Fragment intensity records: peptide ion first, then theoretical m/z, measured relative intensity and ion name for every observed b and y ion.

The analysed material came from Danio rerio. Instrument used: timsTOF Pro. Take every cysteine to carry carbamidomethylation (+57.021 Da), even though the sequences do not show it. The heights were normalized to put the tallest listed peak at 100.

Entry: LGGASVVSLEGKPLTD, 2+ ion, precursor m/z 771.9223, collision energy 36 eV
235.09 : 43 "y2+"
299.17 : 39 "b4+"
386.20 : 42 "b5+"
445.23 : 70 "y4+"
485.27 : 59 "b6+"
573.32 : 71 "y5+"
584.34 : 72 "b7+"
630.35 : 100 "y6+"
671.37 : 25 "b8+"
759.39 : 40 "y7+"
784.46 : 21 "b9+"
872.47 : 28 "y8+"
913.50 : 35 "b10+"
959.50 : 33 "y9+"
970.52 : 38 "b11+"
1058.57 : 88 "y10+"
1098.62 : 64 "b12+"
1157.64 : 8 "y11+"
1195.67 : 8 "b13+"
1244.67 : 25 "y12+"
1308.75 : 36 "b14+"
1429.75 : 37 "y15+"

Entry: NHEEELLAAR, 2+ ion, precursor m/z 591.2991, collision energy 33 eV
246.16 : 40 "y2+"
252.11 : 88 "b2+"
317.19 : 49 "y3+"
381.15 : 74 "b3+"
430.28 : 19 "y4+"
510.19 : 36 "b4+"
543.36 : 38 "y5+"
639.24 : 22 "b5+"
672.40 : 43 "y6+"
752.32 : 20 "b6+"
801.45 : 100 "y7+"
865.41 : 13 "b7+"
930.49 : 85 "y8+"
936.44 : 21 "b8+"

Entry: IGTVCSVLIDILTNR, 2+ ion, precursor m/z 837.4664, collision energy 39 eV
272.16 : 41 "b3+"
289.16 : 32 "y2+"
371.23 : 52 "b4+"
390.21 : 57 "y3+"
503.29 : 58 "y4+"
531.26 : 34 "b5+"
616.38 : 30 "y5+"
618.29 : 12 "b6+"
717.36 : 13 "b7+"
731.40 : 31 "y6+"
830.44 : 21 "b8+"
844.49 : 14 "y7+"
943.53 : 28 "b9+"
957.57 : 100 "y8+"
1056.64 : 19 "y9+"
1058.56 : 15 "b10+"
1143.67 : 30 "y10+"
1303.70 : 5 "y11+"

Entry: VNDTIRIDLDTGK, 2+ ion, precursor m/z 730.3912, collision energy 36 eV
214.12 : 25 "b2+"
305.18 : 100 "y3+"
329.15 : 30 "b3+"
420.21 : 37 "y4+"
430.19 : 59 "b4+"
533.29 : 34 "y5+"
543.28 : 7 "b5+"
648.32 : 53 "y6+"
699.38 : 20 "b6+"
761.40 : 43 "y7+"
812.46 : 16 "b7+"
927.49 : 36 "b8+"
1040.57 : 7 "b9+"
1155.60 : 8 "b10+"
1246.66 : 9 "y11+"
1313.67 : 8 "b12+"

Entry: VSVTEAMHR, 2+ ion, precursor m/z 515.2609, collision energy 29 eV
187.11 : 21 "b2+"
286.18 : 6 "b3+"
312.18 : 27 "y2+"
387.22 : 22 "b4+"
443.22 : 60 "y3+"
514.26 : 28 "y4+"
516.27 : 36 "b5+"
643.30 : 67 "y5+"
744.35 : 100 "y6+"
843.41 : 39 "y7+"
930.45 : 48 "y8+"

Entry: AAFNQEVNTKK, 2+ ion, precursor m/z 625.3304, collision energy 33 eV
275.21 : 89 "y2+"
290.15 : 39 "b3+"
376.26 : 100 "y3+"
404.19 : 39 "b4+"
490.30 : 69 "y4+"
532.25 : 42 "b5+"
589.37 : 41 "y5+"
661.29 : 30 "b6+"
718.41 : 33 "y6+"
760.36 : 19 "b7+"
846.47 : 33 "y7+"
960.51 : 38 "y8+"
1107.58 : 8 "y9+"

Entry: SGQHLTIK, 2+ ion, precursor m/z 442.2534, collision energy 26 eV
361.24 : 100 "y3+"
410.18 : 54 "b4+"
474.33 : 16 "y4+"
523.26 : 37 "b5+"
611.39 : 61 "y5+"
624.31 : 39 "b6+"
737.39 : 17 "b7+"
739.45 : 21 "y6+"
796.47 : 21 "y7+"

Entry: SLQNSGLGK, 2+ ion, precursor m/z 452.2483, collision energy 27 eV
204.13 : 71 "y2+"
317.22 : 26 "y3+"
329.18 : 10 "b3+"
374.24 : 73 "y4+"
443.22 : 22 "b4+"
461.27 : 73 "y5+"
575.31 : 87 "y6+"
587.28 : 51 "b6+"
703.37 : 100 "y7+"
816.46 : 18 "y8+"

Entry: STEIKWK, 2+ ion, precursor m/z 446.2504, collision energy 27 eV
318.13 : 100 "b3+"
333.19 : 95 "y2+"
461.29 : 80 "y3+"
559.31 : 39 "b5+"
574.37 : 61 "y4+"
703.41 : 39 "y5+"
804.46 : 43 "y6+"

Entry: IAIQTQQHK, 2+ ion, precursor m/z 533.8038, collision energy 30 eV
284.17 : 28 "y2+"
298.21 : 28 "b3+"
412.23 : 53 "y3+"
527.32 : 33 "b5+"
540.29 : 35 "y4+"
641.34 : 74 "y5+"
769.40 : 100 "y6+"
783.44 : 26 "b7+"
882.48 : 64 "y7+"
953.52 : 42 "y8+"